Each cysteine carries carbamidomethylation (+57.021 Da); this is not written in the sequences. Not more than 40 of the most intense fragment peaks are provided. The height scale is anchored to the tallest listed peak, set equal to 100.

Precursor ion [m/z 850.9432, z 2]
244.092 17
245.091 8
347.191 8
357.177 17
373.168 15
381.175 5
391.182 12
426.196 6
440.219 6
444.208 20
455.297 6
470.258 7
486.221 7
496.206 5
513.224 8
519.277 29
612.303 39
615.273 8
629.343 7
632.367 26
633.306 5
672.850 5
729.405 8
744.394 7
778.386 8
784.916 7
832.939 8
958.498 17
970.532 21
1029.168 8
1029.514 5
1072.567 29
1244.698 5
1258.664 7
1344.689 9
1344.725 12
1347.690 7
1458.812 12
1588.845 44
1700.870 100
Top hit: DQLSSVLYYIKEDK [0.99]
Formula: C77H121N17O26 | Theoretical neutral mass: 1699.8669 Da | Matched intensity: 61% | Backbone bonds with an ion: 7 of 13 | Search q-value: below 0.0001 | Stretches of unproven order: D1-Q2, S5-L7, E12-K14
Fragment ions:
391.182,y3
519.277,y4
632.367,y5
958.498,y7
629.343,y10++
1344.689,y11
672.850,y11++
729.405,y12++
244.092,b2
357.177,b3
444.208,b4
373.168,y3-H2O
778.386,y6-NH3
784.916,y13-NH3++
426.196,b4-H2O
513.224,b5-H2O
612.303,b6-H2O
1700.870,p
440.219,int(LYY)

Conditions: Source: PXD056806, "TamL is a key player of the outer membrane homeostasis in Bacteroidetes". The specimen is from Flavobacterium johnsoniae. Sample conditions: medium: CYE medium. Digestion enzyme: trypsin. Spectrometer: timsTOF Pro.